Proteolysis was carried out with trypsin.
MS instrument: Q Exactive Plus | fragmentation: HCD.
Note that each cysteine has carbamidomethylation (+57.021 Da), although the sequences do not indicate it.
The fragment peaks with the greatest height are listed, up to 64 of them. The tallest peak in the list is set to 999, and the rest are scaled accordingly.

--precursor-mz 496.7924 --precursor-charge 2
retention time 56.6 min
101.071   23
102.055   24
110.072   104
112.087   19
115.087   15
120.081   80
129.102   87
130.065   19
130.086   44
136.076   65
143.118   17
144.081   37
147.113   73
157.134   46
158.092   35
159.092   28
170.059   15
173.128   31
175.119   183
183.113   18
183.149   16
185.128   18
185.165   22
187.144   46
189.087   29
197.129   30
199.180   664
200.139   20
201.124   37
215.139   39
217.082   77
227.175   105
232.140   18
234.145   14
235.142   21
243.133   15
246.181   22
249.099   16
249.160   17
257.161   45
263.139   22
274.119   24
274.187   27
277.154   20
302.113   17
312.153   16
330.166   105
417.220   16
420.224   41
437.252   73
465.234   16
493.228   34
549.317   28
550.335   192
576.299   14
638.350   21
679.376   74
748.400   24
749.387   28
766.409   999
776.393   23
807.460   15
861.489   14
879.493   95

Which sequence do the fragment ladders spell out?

The precursor m/z of 496.7924 at charge 2+ translates to a neutral mass of 991.570 Da.

y series, C-terminal residue first, counted from water plus a proton (19.018):
y1 175.119: +156.101 = R
y2 274.187: +99.068 = V
y3 437.252: +163.065 = Y
y4 550.335: +113.083 = L/I
y5 679.376: +129.041 = E
y6 766.409: +87.033 = S
y7 879.493: +113.084 = L/I
Delta (MH+ - last y): 113.08 = L/I

LISELYVR is the matched peptide, and its calculated mass is 991.570 Da. Telling L from I takes more than these masses.

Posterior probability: 0.99
Peak annotations:
y1 175.119
y2 274.187
y3 437.252
y4 550.335
y5 679.376
y6 766.409
y7 879.493
b2 227.175
y1-NH3 158.092
y2-NH3 257.161
y3-NH3 420.224
y6-H2O 748.400
y6-NH3 749.387
y7-H2O 861.489
a2 199.180
internal IS-CO 173.128
internal IS-H2O 183.113
internal SE-CO 189.087
internal IS 201.124
internal EL-CO 215.139
internal SE 217.082
internal YV-CO 235.142
internal EL 243.133
internal LY-CO 249.160
internal YV 263.139
internal LY 277.154
internal ISE-H2O 312.153
internal ISE 330.166
internal SELY 493.228
E immonium 102.055
R-NH3 immonium 112.087
Y immonium 136.076